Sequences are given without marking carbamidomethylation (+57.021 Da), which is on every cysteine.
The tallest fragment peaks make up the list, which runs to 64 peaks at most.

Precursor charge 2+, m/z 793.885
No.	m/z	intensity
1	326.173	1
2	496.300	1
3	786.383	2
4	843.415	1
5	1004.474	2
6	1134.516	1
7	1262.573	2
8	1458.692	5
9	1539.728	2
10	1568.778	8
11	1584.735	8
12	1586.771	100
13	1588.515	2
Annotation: y4 = 496.300, y8 = 1004.474, y10 +EE = 1262.573, y12 +PV = 1458.692, precursor = 1586.771
Potential peptides:
* KPVEEYANCHLAR: 0.90
Cleavages seen: 4 of 12 | Protein: Serotransferrin (TF, P02787) | Observed mass: 1585.755 Da | Residues whose order the peaks leave open: P2-V3, Y6-C9, H10-R13

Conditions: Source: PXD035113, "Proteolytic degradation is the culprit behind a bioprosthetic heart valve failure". The sample was prepared from Homo sapiens. Proteins were digested with trypsin. The instrument in this experiment was maXis.